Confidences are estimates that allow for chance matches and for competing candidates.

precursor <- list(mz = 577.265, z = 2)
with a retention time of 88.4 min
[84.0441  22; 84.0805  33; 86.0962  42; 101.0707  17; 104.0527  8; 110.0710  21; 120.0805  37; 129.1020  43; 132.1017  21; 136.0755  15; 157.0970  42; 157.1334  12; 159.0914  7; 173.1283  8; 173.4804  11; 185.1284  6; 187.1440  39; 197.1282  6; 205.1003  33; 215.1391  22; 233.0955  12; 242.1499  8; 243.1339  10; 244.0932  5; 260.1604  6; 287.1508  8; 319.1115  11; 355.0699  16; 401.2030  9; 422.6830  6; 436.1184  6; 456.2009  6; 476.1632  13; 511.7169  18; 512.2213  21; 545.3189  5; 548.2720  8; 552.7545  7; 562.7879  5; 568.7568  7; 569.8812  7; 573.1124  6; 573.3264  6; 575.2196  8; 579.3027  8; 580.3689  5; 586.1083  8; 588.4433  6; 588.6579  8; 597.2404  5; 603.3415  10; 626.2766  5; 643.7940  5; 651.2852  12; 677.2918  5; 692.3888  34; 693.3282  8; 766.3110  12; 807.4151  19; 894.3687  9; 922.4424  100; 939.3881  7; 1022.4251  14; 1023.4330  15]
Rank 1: TLADFCDQQL
Estimated confidence: high, 99%
PTMs: none; Chemical formula: C49H76N12O18S; Bonds covered: 7 of 9; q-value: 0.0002; Protein match: DNA-dependent protein kinase catalytic subunit (PRKDC, P78527); Position in protein: 3415-3424
Explained peaks: 84.04 -> imm Q-NH3; 86.10 -> imm L/I; 101.07 -> imm Q; 120.08 -> imm F; 132.10 -> y1; 187.14 -> a2; 197.13 -> b2-H2O; 215.14 -> b2; 242.15 -> y2-H2O; 243.13 -> y2-NH3; 260.16 -> y2; 401.20 -> b4; 548.27 -> b5; 651.29 -> b6; 766.31 -> b7; 894.37 -> b8; 939.39 -> y8; 1022.43 -> b9
Apparently also in the isolation window: TMDDFRWAL, 2+, precursor 577.77. Ions: 233.10 -> b2; 545.32 -> y4; 692.39 -> y5; 807.42 -> y6; 922.44 -> y7; 1023.43 -> b8

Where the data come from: The sample under study is from Homo sapiens. Experimental condition: run type: fraction series; strain: SK-N-MC expressing HLA-A*02:01; material: cells; health: Ewing sarcoma; treatment: interferon gamma; dose: 100 IU/mL; time: 24 h; extract: HLA class I peptides (bb7.2 immunoprecipitation); fraction: 3. Measurement was carried out with no protease digestion. Setup: Orbitrap Fusion, HCD.